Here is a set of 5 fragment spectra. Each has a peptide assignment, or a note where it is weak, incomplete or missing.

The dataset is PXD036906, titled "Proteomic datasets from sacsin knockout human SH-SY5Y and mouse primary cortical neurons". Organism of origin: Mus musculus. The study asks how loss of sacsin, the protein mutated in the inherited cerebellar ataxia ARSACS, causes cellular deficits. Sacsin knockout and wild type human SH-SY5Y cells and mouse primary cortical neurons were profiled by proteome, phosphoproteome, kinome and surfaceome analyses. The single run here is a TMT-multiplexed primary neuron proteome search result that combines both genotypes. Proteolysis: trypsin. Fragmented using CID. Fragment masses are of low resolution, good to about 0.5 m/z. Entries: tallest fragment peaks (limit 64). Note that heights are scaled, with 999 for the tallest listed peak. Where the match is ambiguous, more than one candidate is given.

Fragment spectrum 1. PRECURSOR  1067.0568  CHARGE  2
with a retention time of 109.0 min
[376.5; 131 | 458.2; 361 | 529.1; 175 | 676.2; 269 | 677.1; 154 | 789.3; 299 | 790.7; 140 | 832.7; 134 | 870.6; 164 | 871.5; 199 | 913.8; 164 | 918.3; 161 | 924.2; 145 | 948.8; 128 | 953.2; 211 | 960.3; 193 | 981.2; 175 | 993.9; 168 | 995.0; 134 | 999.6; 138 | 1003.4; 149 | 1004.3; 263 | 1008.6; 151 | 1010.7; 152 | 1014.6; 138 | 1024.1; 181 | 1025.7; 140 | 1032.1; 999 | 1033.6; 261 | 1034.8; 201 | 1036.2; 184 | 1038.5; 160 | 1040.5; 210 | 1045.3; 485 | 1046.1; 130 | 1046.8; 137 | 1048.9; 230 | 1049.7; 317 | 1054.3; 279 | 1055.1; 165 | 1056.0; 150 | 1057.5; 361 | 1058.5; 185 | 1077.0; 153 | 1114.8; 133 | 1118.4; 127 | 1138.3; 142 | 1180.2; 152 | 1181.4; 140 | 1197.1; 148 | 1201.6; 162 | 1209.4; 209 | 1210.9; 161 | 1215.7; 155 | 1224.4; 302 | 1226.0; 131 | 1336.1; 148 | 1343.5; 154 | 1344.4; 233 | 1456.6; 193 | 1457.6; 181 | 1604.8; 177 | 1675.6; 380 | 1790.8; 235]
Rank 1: (tmt)-LDAFIYDAAVLNYMAGR at M+1 0.30; or (tmt)-LDAFIYDAAVLN(deam)YMAGR 0.10; or something unlisted 0.60
Fragment ions under the best match:
[376.5; 131 "unknown" | 458.2; 361 "b2+" | 529.1; 175 "b3+" | 676.2; 269 "b4+" | 677.1; 154 "b4+ 13C" | 789.3; 299 "b5+" | 790.7; 140 "unknown" | 832.7; 134 "unknown" | 870.6; 164 "unknown" | 871.5; 199 "unknown" | 913.8; 164 "unknown" | 918.3; 161 "unknown" | 924.2; 145 "unknown" | 948.8; 128 "unknown" | 953.2; 211 "unknown" | 960.3; 193 "unknown" | 981.2; 175 "unknown" | 993.9; 168 "unknown" | 995.0; 134 "unknown" | 999.6; 138 "unknown" | 1003.4; 149 "unknown" | 1004.3; 263 "unknown" | 1008.6; 151 "unknown" | 1010.7; 152 "unknown" | 1014.6; 138 "unknown" | 1024.1; 181 "unknown" | 1025.7; 140 "unknown" | 1032.1; 999 "unknown" | 1033.6; 261 "unknown" | 1034.8; 201 "unknown" | 1036.2; 184 "unknown" | 1038.5; 160 "unknown" | 1040.5; 210 "unknown" | 1045.3; 485 "unknown" | 1046.1; 130 "unknown" | 1046.8; 137 "unknown" | 1048.9; 230 "unknown" | 1049.7; 317 "unknown" | 1054.3; 279 "unknown" | 1055.1; 165 "unknown" | 1056.0; 150 "unknown" | 1057.5; 361 "p-H2O++" | 1058.5; 185 "unknown" | 1077.0; 153 "unknown" | 1114.8; 133 "unknown" | 1118.4; 127 "unknown" | 1138.3; 142 "unknown" | 1180.2; 152 "unknown" | 1181.4; 140 "unknown" | 1197.1; 148 "unknown" | 1201.6; 162 "unknown" | 1209.4; 209 "unknown" | 1210.9; 161 "unknown" | 1215.7; 155 "unknown" | 1224.4; 302 "unknown" | 1226.0; 131 "unknown" | 1336.1; 148 "unknown" | 1343.5; 154 "y12+" | 1344.4; 233 "unknown" | 1456.6; 193 "y13+" | 1457.6; 181 "y13+ 13C" | 1604.8; 177 "unknown" | 1675.6; 380 "unknown" | 1790.8; 235 "unknown"]

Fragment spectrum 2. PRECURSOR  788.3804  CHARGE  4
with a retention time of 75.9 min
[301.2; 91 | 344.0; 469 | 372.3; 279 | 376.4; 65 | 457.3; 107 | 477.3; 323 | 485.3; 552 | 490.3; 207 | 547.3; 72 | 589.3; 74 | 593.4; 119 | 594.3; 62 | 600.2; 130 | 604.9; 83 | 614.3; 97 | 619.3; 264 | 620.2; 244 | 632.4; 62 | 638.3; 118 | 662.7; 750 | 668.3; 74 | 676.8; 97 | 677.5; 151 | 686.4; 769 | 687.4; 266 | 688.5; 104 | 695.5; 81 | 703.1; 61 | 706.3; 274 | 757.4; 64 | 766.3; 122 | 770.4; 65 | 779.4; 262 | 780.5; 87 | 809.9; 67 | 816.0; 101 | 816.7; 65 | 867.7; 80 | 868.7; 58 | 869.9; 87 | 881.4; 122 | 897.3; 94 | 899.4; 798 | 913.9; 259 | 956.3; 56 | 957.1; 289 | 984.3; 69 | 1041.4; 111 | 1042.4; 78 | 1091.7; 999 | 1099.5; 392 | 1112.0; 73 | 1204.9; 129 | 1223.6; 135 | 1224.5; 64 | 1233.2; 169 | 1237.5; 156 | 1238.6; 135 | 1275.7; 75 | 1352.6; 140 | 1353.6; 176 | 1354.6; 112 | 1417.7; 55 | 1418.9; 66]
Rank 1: (tmt)-EAYSGC(cam)SGPVDPEC(cam)SPPPSTSAPVNK(tmt) at M+2 0.99
Modified residues: a TMT 6/10/11-plex tag on the N-terminus, carbamidomethylation on C6, carbamidomethylation on C14 and a TMT 6/10/11-plex tag on K26; Calculated mass: 3147.4895 Da; Organism: Mus musculus
Fragment ions:
[301.2; 91 "unknown" | 344.0; 469 "y4++" | 372.3; 279 "unknown" | 376.4; 65 "y1+" | 457.3; 107 "unknown" | 477.3; 323 "unknown" | 485.3; 552 "unknown" | 490.3; 207 "y2+" | 547.3; 72 "unknown" | 589.3; 74 "y3+" | 593.4; 119 "b3+" | 594.3; 62 "b3+ 13C" | 600.2; 130 "unknown" | 604.9; 83 "unknown" | 614.3; 97 "unknown" | 619.3; 264 "b10++" | 620.2; 244 "unknown" | 632.4; 62 "unknown" | 638.3; 118 "unknown" | 662.7; 750 "y11++" | 668.3; 74 "unknown" | 676.8; 97 "unknown" | 677.5; 151 "unknown" | 686.4; 769 "y4+" | 687.4; 266 "y4+ 13C" | 688.5; 104 "unknown" | 695.5; 81 "unknown" | 703.1; 61 "unknown" | 706.3; 274 "unknown" | 757.4; 64 "y5+" | 766.3; 122 "unknown" | 770.4; 65 "unknown" | 779.4; 262 "unknown" | 780.5; 87 "unknown" | 809.9; 67 "unknown" | 816.0; 101 "unknown" | 816.7; 65 "unknown" | 867.7; 80 "unknown" | 868.7; 58 "unknown" | 869.9; 87 "b14++" | 881.4; 122 "unknown" | 897.3; 94 "b6+" | 899.4; 798 "y15++" | 913.9; 259 "unknown" | 956.3; 56 "unknown" | 957.1; 289 "unknown" | 984.3; 69 "b7+" | 1041.4; 111 "b8+" | 1042.4; 78 "b8+ 13C" | 1091.7; 999 "unknown" | 1099.5; 392 "unknown" | 1112.0; 73 "unknown" | 1204.9; 129 "unknown" | 1223.6; 135 "unknown" | 1224.5; 64 "unknown" | 1233.2; 169 "unknown" | 1237.5; 156 "b10+" | 1238.6; 135 "b10+ 13C" | 1275.7; 75 "unknown" | 1352.6; 140 "b11+" | 1353.6; 176 "unknown" | 1354.6; 112 "unknown" | 1417.7; 55 "unknown" | 1418.9; 66 "unknown"]

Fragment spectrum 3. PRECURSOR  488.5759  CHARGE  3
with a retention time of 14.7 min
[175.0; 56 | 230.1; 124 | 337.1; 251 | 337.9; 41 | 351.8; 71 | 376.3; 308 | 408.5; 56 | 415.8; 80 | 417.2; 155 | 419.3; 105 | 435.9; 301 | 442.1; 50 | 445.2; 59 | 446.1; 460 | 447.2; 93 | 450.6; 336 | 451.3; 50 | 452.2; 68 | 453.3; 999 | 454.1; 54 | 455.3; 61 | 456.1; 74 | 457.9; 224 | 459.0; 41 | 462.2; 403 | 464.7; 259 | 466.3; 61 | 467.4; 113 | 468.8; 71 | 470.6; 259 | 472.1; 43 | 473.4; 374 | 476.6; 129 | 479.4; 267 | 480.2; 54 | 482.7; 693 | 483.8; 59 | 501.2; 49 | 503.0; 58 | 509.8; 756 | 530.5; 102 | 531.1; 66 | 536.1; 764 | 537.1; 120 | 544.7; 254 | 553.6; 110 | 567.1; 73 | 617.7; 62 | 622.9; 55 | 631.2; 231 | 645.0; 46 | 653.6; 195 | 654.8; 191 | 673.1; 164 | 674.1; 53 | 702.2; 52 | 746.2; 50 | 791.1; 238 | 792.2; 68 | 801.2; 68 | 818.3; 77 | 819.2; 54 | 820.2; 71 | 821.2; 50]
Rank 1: (tmt)-TN(deam)GQC(cam)HC(cam)K(tmt) 0.98
Modified residues: a TMT 6/10/11-plex tag on the N-terminus, deamidation on N2, carbamidomethylation on C5, carbamidomethylation on C7 and a TMT 6/10/11-plex tag on K8; Calculated mass: 1462.7063 Da; Organism: Mus musculus
Fragment ions:
[175.0; 56 "unknown" | 230.1; 124 "unknown" | 337.1; 251 "y3++" | 337.9; 41 "unknown" | 351.8; 71 "unknown" | 376.3; 308 "y1+" | 408.5; 56 "unknown" | 415.8; 80 "unknown" | 417.2; 155 "y4++" | 419.3; 105 "unknown" | 435.9; 301 "unknown" | 442.1; 50 "unknown" | 445.2; 59 "unknown" | 446.1; 460 "b2+" | 447.2; 93 "b2+ 13C" | 450.6; 336 "unknown" | 451.3; 50 "unknown" | 452.2; 68 "unknown" | 453.3; 999 "unknown" | 454.1; 54 "unknown" | 455.3; 61 "unknown" | 456.1; 74 "unknown" | 457.9; 224 "unknown" | 459.0; 41 "unknown" | 462.2; 403 "unknown" | 464.7; 259 "b6++" | 466.3; 61 "unknown" | 467.4; 113 "unknown" | 468.8; 71 "unknown" | 470.6; 259 "unknown" | 472.1; 43 "unknown" | 473.4; 374 "unknown" | 476.6; 129 "unknown" | 479.4; 267 "unknown" | 480.2; 54 "unknown" | 482.7; 693 "p-H2O+++" | 483.8; 59 "unknown" | 501.2; 49 "unknown" | 503.0; 58 "b3+" | 509.8; 756 "y6++" | 530.5; 102 "unknown" | 531.1; 66 "unknown" | 536.1; 764 "y2+" | 537.1; 120 "y2+ 13C" | 544.7; 254 "b7++" | 553.6; 110 "unknown" | 567.1; 73 "y7++" | 617.7; 62 "unknown" | 622.9; 55 "unknown" | 631.2; 231 "b4+" | 645.0; 46 "unknown" | 653.6; 195 "unknown" | 654.8; 191 "unknown" | 673.1; 164 "y3+" | 674.1; 53 "y3+ 13C" | 702.2; 52 "unknown" | 746.2; 50 "unknown" | 791.1; 238 "b5+" | 792.2; 68 "b5+ 13C" | 801.2; 68 "unknown" | 818.3; 77 "unknown" | 819.2; 54 "unknown" | 820.2; 71 "unknown" | 821.2; 50 "unknown"]

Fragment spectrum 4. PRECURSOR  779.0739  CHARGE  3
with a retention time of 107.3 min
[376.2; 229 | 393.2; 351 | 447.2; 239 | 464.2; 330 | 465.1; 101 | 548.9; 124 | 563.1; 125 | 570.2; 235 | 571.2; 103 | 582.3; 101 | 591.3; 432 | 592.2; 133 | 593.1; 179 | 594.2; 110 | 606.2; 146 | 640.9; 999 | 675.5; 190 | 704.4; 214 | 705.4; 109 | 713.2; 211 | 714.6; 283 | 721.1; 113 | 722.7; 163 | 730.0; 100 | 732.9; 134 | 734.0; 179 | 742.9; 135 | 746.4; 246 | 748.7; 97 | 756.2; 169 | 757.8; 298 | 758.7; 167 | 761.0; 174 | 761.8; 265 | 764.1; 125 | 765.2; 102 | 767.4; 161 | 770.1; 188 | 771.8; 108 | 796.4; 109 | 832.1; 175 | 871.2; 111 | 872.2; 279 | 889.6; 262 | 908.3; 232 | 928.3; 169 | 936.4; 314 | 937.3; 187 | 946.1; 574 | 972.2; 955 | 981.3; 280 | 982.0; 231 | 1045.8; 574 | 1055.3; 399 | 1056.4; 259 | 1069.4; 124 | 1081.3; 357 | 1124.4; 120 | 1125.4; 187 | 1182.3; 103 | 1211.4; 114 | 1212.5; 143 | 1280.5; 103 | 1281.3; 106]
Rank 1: (tmt)-QIVWN(deam)GPVGVFEWEAFAR 0.85; or (tmt)-Q(deam)IVWNGPVGVFEWEAFAR 0.10
Modified residues: a TMT 6/10/11-plex tag on the N-terminus and deamidation on N5; Calculated mass: 2334.2000 Da; Organism: Mus musculus
Fragment ions under the best match:
[376.2; 229 "unknown" | 393.2; 351 "y3+" | 447.2; 239 "unknown" | 464.2; 330 "y4+" | 465.1; 101 "y4+ 13C" | 548.9; 124 "unknown" | 563.1; 125 "unknown" | 570.2; 235 "b3+" | 571.2; 103 "b3+ 13C" | 582.3; 101 "unknown" | 591.3; 432 "b9++" | 592.2; 133 "unknown" | 593.1; 179 "y5+" | 594.2; 110 "unknown" | 606.2; 146 "y10++" | 640.9; 999 "b10++" | 675.5; 190 "unknown" | 704.4; 214 "y12++" | 705.4; 109 "unknown" | 713.2; 211 "unknown" | 714.6; 283 "b11++" | 721.1; 113 "unknown" | 722.7; 163 "unknown" | 730.0; 100 "unknown" | 732.9; 134 "y13++" | 734.0; 179 "unknown" | 742.9; 135 "unknown" | 746.4; 246 "unknown" | 748.7; 97 "unknown" | 756.2; 169 "b4+" | 757.8; 298 "unknown" | 758.7; 167 "unknown" | 761.0; 174 "unknown" | 761.8; 265 "unknown" | 764.1; 125 "unknown" | 765.2; 102 "unknown" | 767.4; 161 "unknown" | 770.1; 188 "unknown" | 771.8; 108 "unknown" | 796.4; 109 "unknown" | 832.1; 175 "unknown" | 871.2; 111 "unknown" | 872.2; 279 "b13++" | 889.6; 262 "unknown" | 908.3; 232 "y7+" | 928.3; 169 "unknown" | 936.4; 314 "b14++" | 937.3; 187 "unknown" | 946.1; 574 "unknown" | 972.2; 955 "b15++" | 981.3; 280 "unknown" | 982.0; 231 "unknown" | 1045.8; 574 "b16++" | 1055.3; 399 "y8+" | 1056.4; 259 "y8+ 13C" | 1069.4; 124 "unknown" | 1081.3; 357 "b17++" | 1124.4; 120 "b8+" | 1125.4; 187 "unknown" | 1182.3; 103 "unknown" | 1211.4; 114 "y10+" | 1212.5; 143 "unknown" | 1280.5; 103 "b10+" | 1281.3; 106 "unknown"]

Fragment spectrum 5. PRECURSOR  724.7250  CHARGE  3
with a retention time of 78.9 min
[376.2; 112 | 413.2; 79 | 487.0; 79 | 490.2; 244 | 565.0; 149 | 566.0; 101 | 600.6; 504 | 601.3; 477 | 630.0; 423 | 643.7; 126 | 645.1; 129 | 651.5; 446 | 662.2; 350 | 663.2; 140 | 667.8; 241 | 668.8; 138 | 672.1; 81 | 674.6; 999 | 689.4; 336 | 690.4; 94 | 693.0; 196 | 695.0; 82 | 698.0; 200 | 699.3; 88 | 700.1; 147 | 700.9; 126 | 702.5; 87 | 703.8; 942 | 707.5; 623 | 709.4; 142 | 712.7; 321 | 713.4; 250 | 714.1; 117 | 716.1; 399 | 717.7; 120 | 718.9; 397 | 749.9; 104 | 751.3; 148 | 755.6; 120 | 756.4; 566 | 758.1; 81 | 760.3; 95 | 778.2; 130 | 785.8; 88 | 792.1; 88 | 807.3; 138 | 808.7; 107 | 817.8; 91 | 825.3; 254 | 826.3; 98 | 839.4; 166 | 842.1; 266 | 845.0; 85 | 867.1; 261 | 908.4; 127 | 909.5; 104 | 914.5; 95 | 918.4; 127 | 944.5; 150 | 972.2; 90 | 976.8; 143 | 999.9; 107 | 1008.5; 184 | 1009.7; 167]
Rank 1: (tmt)-LITNSEEIAFYN(deam)GNK(tmt) 0.95
Modified residues: a TMT 6/10/11-plex tag on the N-terminus, deamidation on N12 and a TMT 6/10/11-plex tag on K15; Calculated mass: 2171.1516 Da; Organism: Mus musculus
Fragment ions:
[376.2; 112 "y1+" | 413.2; 79 "y5++" | 487.0; 79 "y6++" | 490.2; 244 "y2+" | 565.0; 149 "unknown" | 566.0; 101 "unknown" | 600.6; 504 "b9++" | 601.3; 477 "unknown" | 630.0; 423 "unknown" | 643.7; 126 "unknown" | 645.1; 129 "unknown" | 651.5; 446 "unknown" | 662.2; 350 "y4+" | 663.2; 140 "y4+ 13C" | 667.8; 241 "unknown" | 668.8; 138 "unknown" | 672.1; 81 "unknown" | 674.6; 999 "b10++" | 689.4; 336 "unknown" | 690.4; 94 "unknown" | 693.0; 196 "unknown" | 695.0; 82 "unknown" | 698.0; 200 "unknown" | 699.3; 88 "unknown" | 700.1; 147 "unknown" | 700.9; 126 "unknown" | 702.5; 87 "unknown" | 703.8; 942 "unknown" | 707.5; 623 "y10++" | 709.4; 142 "unknown" | 712.7; 321 "unknown" | 713.4; 250 "unknown" | 714.1; 117 "unknown" | 716.1; 399 "unknown" | 717.7; 120 "unknown" | 718.9; 397 "p-H2O+++" | 749.9; 104 "unknown" | 751.3; 148 "y11++" | 755.6; 120 "unknown" | 756.4; 566 "b11++" | 758.1; 81 "unknown" | 760.3; 95 "unknown" | 778.2; 130 "unknown" | 785.8; 88 "unknown" | 792.1; 88 "unknown" | 807.3; 138 "y5-H2O+" | 808.7; 107 "unknown" | 817.8; 91 "unknown" | 825.3; 254 "y5+" | 826.3; 98 "y5+ 13C" | 839.4; 166 "unknown" | 842.1; 266 "b13++" | 845.0; 85 "unknown" | 867.1; 261 "unknown" | 908.4; 127 "unknown" | 909.5; 104 "unknown" | 914.5; 95 "unknown" | 918.4; 127 "unknown" | 944.5; 150 "unknown" | 972.2; 90 "y6+" | 976.8; 143 "unknown" | 999.9; 107 "unknown" | 1008.5; 184 "unknown" | 1009.7; 167 "unknown"]